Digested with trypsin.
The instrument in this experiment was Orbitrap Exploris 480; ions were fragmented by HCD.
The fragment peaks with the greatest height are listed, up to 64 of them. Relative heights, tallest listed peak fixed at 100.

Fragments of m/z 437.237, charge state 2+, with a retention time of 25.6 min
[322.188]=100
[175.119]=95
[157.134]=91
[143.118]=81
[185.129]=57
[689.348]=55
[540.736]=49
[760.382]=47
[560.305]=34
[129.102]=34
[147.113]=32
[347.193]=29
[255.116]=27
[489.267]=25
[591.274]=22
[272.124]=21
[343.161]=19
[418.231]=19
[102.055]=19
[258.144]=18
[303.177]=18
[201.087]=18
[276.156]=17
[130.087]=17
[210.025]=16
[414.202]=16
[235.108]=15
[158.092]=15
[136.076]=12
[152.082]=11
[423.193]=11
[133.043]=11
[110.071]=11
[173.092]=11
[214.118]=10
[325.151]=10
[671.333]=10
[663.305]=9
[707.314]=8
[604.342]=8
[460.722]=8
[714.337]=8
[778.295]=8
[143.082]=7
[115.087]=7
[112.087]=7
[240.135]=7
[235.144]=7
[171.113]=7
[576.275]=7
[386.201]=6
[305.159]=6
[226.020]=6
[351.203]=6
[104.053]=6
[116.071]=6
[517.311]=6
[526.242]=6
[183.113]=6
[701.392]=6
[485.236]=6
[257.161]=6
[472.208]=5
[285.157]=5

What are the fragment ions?
y1 (147.113); y2 (276.156); y3 (347.193); y4 (418.231); y5 (489.267); y6 (560.305); y7 (689.348); y8 (760.382); b2 (185.129); y1-H2O (129.102); y1-NH3 (130.087); y2-H2O (258.144); y7-H2O (671.333); a2 (157.134); AAA internal (214.118); AEA internal (272.124); AAAA internal (285.157); AEAA internal (343.161); Imm-E (102.055)

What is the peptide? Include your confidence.
LAEAAAAEK, probability 99%